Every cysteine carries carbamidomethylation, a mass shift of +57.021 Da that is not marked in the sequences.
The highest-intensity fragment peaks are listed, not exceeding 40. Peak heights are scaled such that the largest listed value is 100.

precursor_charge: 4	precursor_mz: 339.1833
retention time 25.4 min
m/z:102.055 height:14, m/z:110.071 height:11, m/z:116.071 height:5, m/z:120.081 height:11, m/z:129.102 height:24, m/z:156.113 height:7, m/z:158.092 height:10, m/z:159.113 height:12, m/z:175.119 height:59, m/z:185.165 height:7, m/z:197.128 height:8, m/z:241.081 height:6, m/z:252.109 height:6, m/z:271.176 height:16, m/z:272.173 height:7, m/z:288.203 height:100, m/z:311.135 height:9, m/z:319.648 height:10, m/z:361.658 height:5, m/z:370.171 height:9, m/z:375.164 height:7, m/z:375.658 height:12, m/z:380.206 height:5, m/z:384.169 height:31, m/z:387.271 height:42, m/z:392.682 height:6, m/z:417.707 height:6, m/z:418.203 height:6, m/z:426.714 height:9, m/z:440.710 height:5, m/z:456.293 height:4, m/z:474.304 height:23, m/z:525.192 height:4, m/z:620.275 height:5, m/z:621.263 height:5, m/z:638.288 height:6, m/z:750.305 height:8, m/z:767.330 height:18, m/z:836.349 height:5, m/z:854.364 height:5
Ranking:
#1 KNHEEEISVLR, confident
PTMs: none | Monoisotopic mass: 1352.7048 Da | Observed mass: 1352.704 Da | Residues whose order the peaks leave open: K1-H3
Annotated peaks:
m/z 102.055: immonium E
m/z 110.071: immonium H
m/z 158.092: y1-NH3
m/z 175.119: y1
m/z 252.109: internal NH
m/z 271.176: y2-NH3
m/z 288.203: y2
m/z 311.135: b5-NH3^2
m/z 319.648: b5^2
m/z 375.164: b6-H2O^2
m/z 375.658: b6-NH3^2
m/z 380.206: b3
m/z 384.169: b6^2
m/z 387.271: y3
m/z 440.710: b7^2
m/z 456.293: y4-H2O
m/z 474.304: y4
m/z 525.192: internal HEEE
m/z 620.275: b5-H2O
m/z 621.263: b5-NH3
m/z 638.288: b5
m/z 750.305: b6-NH3
m/z 767.330: b6

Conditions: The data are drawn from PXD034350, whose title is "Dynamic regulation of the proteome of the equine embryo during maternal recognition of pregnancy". Sample source (organism): Equus caballus. Recorded for this sample: material: embryo (conceptus). The digestion used trypsin. How were the spectra acquired? On Q Exactive HF, using HCD.